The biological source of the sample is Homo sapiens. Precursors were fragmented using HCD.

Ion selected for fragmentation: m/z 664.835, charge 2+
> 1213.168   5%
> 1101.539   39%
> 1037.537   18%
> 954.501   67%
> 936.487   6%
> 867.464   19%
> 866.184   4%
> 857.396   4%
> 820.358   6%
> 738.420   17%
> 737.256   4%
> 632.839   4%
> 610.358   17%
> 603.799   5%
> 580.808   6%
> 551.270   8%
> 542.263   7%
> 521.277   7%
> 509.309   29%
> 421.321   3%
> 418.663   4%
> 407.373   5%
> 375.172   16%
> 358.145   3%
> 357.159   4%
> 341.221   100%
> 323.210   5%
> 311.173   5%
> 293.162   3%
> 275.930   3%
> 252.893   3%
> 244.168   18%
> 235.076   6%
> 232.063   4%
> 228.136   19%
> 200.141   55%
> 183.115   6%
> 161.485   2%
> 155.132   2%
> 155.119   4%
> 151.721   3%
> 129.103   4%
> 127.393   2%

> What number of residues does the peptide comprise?
Peptide length = 12 residues.

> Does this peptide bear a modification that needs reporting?
Yes, namely oxidation on M3.

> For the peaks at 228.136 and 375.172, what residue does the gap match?
Spacing 147.036 -> methionine (M) with oxidation, residue mass 147.035.

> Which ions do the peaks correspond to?
244.17: y2
341.22: y3
509.31: y5
610.36: y6
738.42: y7
867.46: y8
954.50: y9
1101.54: y10
551.27: y10 2+
228.14: b2
375.17: b3
820.36: b7
129.10: y1-H2O
323.21: y3-H2O
936.49: y9-H2O
1037.54: y10-CH4SO
542.26: y10-H2O 2+
311.17: b3-CH4SO
357.16: b3-H2O
358.15: b3-NH3
200.14: a2
632.84: prec-CH4SO 2+
235.08: int M[+15.9949]S

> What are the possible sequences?
1. NLM[+15.9949]SEQTPAPPK [secure]

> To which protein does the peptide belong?
Hepatocyte nuclear factor 3-gamma (FOXA3, P55318), residues 308 to 319.